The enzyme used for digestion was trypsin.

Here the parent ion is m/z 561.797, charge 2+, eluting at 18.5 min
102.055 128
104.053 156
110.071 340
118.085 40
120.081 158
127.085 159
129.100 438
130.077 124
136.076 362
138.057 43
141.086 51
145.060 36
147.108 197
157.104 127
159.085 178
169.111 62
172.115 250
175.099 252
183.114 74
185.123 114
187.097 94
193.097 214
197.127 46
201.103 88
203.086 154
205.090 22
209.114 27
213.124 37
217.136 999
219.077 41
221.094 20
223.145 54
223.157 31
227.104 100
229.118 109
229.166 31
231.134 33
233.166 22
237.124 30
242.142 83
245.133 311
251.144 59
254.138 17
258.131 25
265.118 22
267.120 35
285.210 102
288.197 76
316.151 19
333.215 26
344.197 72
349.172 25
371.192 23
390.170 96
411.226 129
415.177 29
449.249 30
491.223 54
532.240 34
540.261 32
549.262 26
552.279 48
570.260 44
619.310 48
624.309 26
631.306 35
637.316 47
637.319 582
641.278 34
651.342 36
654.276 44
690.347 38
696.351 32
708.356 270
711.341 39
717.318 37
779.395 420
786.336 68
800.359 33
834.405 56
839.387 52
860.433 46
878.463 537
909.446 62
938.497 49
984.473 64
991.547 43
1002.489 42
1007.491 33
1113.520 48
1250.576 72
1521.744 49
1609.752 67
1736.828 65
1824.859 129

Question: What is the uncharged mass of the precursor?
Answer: 1121.579 Da [(m/z − 1.00728) × 2].

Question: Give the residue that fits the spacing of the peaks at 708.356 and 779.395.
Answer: Gap: 71.039 | Match: alanine (A) | Residue mass: 71.037

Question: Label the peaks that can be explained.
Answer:
* 411.23 = y3 +YTK
* 540.26 = y4 +E
* 637.32 = y5 +P
* 708.36 = y6 +A
* 779.40 = y7 +A
* 878.46 = y8 +V
* 991.55 = y9 +I
* 245.13 = b2 +MI
* 344.20 = b3 +V
* 231.13 = y2-17
* 619.31 = y5-18
* 690.35 = y6-18
* 217.14 = a2
* 227.10 = internal-PE
* 237.12 = internal-YT-28
* 265.12 = internal-YT
* 102.06 = Imm-E
* 104.05 = Imm-M
* 136.08 = Imm-Y

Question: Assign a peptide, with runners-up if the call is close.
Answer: MIVAAPEYTK, probability 99%